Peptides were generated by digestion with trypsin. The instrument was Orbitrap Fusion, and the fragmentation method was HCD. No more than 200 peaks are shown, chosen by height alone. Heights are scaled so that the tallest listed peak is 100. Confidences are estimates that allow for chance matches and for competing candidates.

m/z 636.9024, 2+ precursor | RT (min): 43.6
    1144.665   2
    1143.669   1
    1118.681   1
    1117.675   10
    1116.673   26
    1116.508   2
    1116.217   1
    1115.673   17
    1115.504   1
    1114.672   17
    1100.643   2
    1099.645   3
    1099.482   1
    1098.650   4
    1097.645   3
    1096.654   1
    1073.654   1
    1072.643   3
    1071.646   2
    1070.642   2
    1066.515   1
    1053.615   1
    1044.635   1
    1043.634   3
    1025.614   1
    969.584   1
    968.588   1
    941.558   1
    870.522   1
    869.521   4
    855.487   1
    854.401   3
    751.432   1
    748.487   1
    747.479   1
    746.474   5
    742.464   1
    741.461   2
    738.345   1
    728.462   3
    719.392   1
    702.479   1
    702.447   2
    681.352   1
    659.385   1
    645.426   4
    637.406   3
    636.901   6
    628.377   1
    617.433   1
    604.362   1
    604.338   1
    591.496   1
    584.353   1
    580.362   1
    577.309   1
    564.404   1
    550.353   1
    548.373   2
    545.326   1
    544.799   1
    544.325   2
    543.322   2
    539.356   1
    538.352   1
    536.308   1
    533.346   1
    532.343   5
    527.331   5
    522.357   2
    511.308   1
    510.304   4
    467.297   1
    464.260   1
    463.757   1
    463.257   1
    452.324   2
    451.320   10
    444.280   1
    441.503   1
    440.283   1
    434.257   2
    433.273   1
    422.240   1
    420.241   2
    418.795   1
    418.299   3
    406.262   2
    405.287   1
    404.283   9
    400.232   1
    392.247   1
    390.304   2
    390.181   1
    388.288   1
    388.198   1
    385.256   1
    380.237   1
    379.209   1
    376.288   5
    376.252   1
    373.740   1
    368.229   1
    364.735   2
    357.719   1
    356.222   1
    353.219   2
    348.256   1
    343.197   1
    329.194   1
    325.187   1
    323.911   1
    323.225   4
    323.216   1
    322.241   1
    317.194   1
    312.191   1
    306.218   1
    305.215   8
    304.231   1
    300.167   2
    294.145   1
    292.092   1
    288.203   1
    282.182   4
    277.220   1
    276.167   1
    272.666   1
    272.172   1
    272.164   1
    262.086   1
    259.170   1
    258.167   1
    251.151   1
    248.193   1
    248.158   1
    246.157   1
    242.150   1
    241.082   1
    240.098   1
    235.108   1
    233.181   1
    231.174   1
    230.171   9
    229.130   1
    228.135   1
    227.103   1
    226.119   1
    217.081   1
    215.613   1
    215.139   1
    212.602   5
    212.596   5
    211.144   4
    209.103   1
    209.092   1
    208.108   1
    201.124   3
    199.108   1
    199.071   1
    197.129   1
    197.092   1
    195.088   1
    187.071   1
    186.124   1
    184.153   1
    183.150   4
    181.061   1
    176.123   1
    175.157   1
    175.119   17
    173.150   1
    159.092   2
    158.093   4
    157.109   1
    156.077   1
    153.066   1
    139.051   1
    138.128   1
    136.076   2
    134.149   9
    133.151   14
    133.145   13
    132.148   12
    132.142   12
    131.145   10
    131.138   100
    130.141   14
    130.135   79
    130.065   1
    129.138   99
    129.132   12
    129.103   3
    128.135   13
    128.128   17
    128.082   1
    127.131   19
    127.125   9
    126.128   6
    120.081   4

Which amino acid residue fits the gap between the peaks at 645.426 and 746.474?
It works out to 101.048, which fits threonine (T) (residue mass 101.048).

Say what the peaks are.
175.119: y1 +R | 246.157: y2 +A | 317.194: y3 +A | 527.331: y5 +PL | 628.377: y6 +T | 741.461: y7 +L | 869.521: y8 +Q | 404.283: b1 +[TMTpro]-V | 532.343: b2 +Q | 645.426: b3 +L | 746.474: b4 +T | 157.109: y1-H2O | 158.093: y1-NH3 | 229.130: y2-NH3 | 300.167: y3-NH3 | 510.304: y5-NH3 | 728.462: b4-H2O | 376.288: a1 | 617.433: a3 | 636.901: prec 2+ | 282.182: internal PLA | 312.191: internal LTP | 325.187: internal QLT-H2O | 343.197: internal QLT | 353.219: internal PLAA | 305.215: intact tag | 126.128: reporter | 127.125: reporter | 127.131: reporter | 128.128: reporter | 128.135: reporter | 129.132: reporter | 129.138: reporter | 130.135: reporter | 130.141: reporter | 131.138: reporter | 131.145: reporter | 132.142: reporter | 132.148: reporter | 133.145: reporter | 133.151: reporter | 134.149: reporter | 176.123: y1 isotope | 306.218: intact tag isotope | 405.287: b1 isotope | 511.308: y5-NH3 isotope | 533.346: b2 isotope | 637.406: prec 2+ isotope | 742.464: y7 isotope | 747.479: b4 isotope | 748.487: b4 2nd isotope | 870.522: y8 isotope

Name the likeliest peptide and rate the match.
[TMTpro]-VQLTPLAAR (0.99)

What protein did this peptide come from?
Immunoglobulin superfamily containing leucine-rich repeat protein 2 (Islr2, M0R4G0), residues 501 to 509.

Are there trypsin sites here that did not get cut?
There are none.

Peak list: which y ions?
y1, y2, y3, y5, y6, y7 and y8.